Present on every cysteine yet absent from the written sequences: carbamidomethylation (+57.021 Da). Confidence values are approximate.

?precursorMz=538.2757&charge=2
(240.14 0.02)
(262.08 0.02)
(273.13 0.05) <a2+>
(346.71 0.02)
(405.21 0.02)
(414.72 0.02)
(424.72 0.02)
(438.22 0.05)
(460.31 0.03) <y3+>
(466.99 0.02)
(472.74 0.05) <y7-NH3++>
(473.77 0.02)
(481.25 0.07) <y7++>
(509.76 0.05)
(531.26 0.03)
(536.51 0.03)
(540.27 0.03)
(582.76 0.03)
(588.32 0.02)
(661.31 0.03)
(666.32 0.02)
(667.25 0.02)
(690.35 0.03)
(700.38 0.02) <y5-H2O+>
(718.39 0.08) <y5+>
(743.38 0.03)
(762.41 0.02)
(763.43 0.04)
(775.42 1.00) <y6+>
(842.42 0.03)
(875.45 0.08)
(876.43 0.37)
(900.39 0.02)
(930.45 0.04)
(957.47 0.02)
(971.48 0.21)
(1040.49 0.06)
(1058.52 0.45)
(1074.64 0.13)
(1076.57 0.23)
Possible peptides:
#1 NWGEEK[hydroxyisobutyryl]VK, 0.45
#2 NWGEEKVK[hydroxyisobutyryl], 0.40

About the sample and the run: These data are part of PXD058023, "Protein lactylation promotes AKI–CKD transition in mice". The biological source of the sample is Mus musculus. Sample conditions: material: kidney. Digestion protease: trypsin. Acquisition instrument: timsTOF Pro. Note that fragments of known charge are reported as if singly charged.